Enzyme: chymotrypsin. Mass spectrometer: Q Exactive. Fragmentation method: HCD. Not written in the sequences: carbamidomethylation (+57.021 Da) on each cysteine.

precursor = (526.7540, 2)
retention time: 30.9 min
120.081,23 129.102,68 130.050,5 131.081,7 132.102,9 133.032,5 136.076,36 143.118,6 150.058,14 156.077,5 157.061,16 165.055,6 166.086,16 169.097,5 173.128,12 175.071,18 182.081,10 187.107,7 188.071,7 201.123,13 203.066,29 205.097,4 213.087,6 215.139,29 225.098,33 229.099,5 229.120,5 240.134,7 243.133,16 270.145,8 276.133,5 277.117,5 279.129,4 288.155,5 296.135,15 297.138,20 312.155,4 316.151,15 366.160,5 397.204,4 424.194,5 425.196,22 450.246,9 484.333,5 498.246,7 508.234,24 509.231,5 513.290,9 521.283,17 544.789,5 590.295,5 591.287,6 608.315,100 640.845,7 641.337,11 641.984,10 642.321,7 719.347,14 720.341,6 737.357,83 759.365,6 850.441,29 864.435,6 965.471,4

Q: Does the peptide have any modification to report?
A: None to report.

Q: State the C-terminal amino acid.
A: Residue: phenylalanine (F).

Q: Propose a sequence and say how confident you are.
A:
1. SDLESARQF (prob. 0.99)

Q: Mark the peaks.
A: 120.081 [Imm-F]; 166.086 [y1]; 175.071 [a2]; 201.123 [int(DL-CO)]; 203.066 [b2]; 215.139 [int(LE-CO)]; 229.120 [int(DL)]; 243.133 [int(LE)]; 276.133 [y2-H2O]; 277.117 [y2-NH3]; 288.155 [a3]; 316.151 [b3]; 450.246 [y3]; 521.283 [y4]; 591.287 [y5-NH3]; 608.315 [y5]; 719.347 [y6-H2O]; 737.357 [y6]; 759.365 [b7]; 850.441 [y7]; 965.471 [y8]

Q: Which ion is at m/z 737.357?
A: The ion y6 accounts for m/z 737.357: the last 6 residues (ESARQF), charge 1+.

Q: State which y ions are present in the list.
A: y1, y3, y4, y5, y6, y7 and y8.